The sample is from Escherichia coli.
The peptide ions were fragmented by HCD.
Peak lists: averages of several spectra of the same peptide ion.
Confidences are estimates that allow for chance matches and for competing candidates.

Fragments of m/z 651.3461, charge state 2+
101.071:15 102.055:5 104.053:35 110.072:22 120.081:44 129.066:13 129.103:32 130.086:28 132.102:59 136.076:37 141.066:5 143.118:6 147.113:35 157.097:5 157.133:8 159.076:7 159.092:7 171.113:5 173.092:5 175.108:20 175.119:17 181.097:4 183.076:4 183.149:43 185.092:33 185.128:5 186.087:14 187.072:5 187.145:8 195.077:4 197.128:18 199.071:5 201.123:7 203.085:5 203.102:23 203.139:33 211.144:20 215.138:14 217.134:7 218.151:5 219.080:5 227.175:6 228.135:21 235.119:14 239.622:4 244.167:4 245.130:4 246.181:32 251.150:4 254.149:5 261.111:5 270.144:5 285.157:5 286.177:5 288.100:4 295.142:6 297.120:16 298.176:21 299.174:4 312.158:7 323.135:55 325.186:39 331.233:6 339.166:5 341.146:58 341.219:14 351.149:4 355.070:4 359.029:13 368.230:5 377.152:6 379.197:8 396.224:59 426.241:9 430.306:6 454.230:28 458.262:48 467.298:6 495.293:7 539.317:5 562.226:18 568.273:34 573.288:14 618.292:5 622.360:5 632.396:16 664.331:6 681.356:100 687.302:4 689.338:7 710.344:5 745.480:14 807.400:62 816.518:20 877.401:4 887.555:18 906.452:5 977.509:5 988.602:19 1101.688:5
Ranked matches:
1) PLNAVPHDPDVK [99%]
Molecular formula: C58H92N16O18
Calculated mass: 1300.6776 Da
Bond coverage: 9 of 11
From protein: Methylglyoxal synthase (mgsA, P0A731)
Taxon: Escherichia coli
Order taken from the database: P1-L2, P9-D10
Peak identities: 147.113 [y1 +K], 246.181 [y2 +V], 458.262 [y4 +PD], 573.288 [y5 +D], 710.344 [y6 +H], 807.400 [y7 +P], 977.509 [y9 +AV], 211.144 [b2 +PL], 325.186 [b3 +N], 396.224 [b4 +A], 495.293 [b5 +V], 129.103 [y1-H2O], 130.086 [y1-NH3], 379.197 [b4-NH3], 183.149 [a2], 368.230 [a4], 467.298 [a5], 285.157 [int. NAV], 299.174 [int. LNA], 312.158 [int. PDV], 562.226 [int. PHDPD], 110.072 [Imm-H]